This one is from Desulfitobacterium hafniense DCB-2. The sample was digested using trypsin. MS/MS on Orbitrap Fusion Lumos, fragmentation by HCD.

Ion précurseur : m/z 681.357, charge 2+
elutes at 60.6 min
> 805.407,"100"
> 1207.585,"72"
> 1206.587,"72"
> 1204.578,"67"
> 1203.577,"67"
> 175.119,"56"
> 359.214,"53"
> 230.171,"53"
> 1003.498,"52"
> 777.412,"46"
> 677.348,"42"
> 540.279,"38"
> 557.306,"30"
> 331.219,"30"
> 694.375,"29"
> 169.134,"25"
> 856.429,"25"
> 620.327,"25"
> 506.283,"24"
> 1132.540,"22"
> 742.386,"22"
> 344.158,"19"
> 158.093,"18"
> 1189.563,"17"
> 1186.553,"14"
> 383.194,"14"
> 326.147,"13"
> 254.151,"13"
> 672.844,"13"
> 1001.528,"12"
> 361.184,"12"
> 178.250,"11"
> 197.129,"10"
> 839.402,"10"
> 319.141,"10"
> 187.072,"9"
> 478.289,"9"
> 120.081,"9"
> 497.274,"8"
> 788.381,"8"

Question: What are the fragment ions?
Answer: y1 +R = 175.119 | y3 +GE = 361.184 | y5 +PV = 557.306 | y7 +GQ = 742.386 | y8 +N = 856.429 | y9 +F = 1003.498 | b1 +[TMT6plex]-E = 359.214 | b2 +F = 506.283 | b3 +N = 620.327 | b4 +G = 677.348 | b5 +Q = 805.407 | b7 +PV = 1001.528 | y1-17 = 158.093 | y3-17 = 344.158 | y5-17 = 540.279 | y8-17 = 839.402 | b5-17 = 788.381 | a1 = 331.219 | a2 = 478.289 | a5 = 777.412 | prec-17^2+ = 672.844 | internal-PV-28 = 169.134 | internal-GE = 187.072 | internal-PV = 197.129 | internal-PVG = 254.151 | internal-FNG = 319.141 | internal-PVGE = 383.194 | imm F = 120.081 | cleaved tag = 230.171

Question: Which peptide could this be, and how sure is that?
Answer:
  [TMT6plex]-EFNGQPVGER (firm)

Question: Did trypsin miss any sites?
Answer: Zero.

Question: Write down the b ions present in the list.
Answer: b1, b2, b3, b4, b5 and b7.

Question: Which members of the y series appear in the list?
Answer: y1, y3, y5, y7, y8 and y9.

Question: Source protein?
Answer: Uncharacterized protein (Dhaf_4123, B8FTP0), residues 54 to 63.